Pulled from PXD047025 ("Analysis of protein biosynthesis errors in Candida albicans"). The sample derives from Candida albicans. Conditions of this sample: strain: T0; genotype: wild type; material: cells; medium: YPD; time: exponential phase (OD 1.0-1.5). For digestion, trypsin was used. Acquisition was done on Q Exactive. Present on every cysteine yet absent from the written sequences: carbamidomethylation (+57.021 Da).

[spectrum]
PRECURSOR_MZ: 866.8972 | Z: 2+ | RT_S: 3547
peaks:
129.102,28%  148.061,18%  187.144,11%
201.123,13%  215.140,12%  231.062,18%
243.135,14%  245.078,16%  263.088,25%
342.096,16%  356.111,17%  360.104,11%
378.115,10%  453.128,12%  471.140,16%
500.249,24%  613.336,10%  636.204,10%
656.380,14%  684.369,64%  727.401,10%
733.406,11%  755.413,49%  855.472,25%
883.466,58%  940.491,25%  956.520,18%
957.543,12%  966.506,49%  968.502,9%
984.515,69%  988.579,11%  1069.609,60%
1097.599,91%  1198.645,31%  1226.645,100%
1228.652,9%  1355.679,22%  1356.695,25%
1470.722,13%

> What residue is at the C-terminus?
Glutamate [E].

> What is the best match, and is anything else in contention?
DLDRIAAQTLEEDDE (0.99)

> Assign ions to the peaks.
y(1)	148.061
internal TL-CO	187.144
a(2)	201.123
internal TL	215.140
internal DD	231.062
internal LE	243.135
y(2)-H2O	245.078
y(2)	263.088
y(3)-H2O	360.104
y(3)	378.115
b(4)	500.249
b(5)	613.336
y(5)	636.204
a(6)	656.380
b(6)	684.369
b(7)	755.413
a(8)	855.472
b(8)	883.466
a(9)	956.520
b(9)-H2O	966.506
b(9)	984.515
a(10)	1069.609
b(10)	1097.599
a(11)	1198.645
b(11)	1226.645
b(12)	1355.679
b(13)	1470.722